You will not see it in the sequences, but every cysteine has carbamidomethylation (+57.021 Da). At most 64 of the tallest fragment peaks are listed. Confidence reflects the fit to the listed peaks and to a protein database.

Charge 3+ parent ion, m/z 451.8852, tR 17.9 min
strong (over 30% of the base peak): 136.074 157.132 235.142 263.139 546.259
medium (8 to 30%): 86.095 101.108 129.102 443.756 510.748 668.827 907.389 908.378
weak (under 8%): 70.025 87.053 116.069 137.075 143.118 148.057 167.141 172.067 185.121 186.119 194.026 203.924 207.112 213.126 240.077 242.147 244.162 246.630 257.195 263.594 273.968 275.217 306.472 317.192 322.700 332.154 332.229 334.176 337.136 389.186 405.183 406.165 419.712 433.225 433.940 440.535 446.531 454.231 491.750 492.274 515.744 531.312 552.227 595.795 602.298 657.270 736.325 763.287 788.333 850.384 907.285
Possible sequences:
1. YVAIGNEDCGKK (0.99)
Formula: C57H92N16O20S
Calculated monoisotopic mass: 1352.6395 Da
Bonds covered: 8 of 11
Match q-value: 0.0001
Source protein: non-reducing end alpha-L-arabinofuranosidase (L484_027934, W9SI03)
Residues: 346-357
Order not shown by the fragments: E7-D8, G10-K12
What each peak is:
- immonium L/I, 86.095
- immonium K, 101.108
- y(1)-H2O, 129.102
- immonium Y, 136.074
- a(2), 235.142
- internal-AIG, 242.147
- y(4)++, 246.630
- y(2)-H2O, 257.195
- b(2), 263.139
- y(3), 332.229
- b(3), 334.176
- y(9)++, 510.748
- y(10)++, 546.259
- y(11)++, 595.795
- y(6), 736.325
- y(7), 850.384
- y(8), 907.389

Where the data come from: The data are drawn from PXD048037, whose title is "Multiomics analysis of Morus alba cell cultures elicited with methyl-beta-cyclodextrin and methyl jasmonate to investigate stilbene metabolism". Sampled organism(s): Morus alba. Sample details: material: suspension culture cells; extract: total protein, phenol extraction, tryptic digest. The peptides result from digestion with trypsin. Mass spectrometer: 6550 iFunnel Q-TOF LC/MS. Fragmentation method: CID.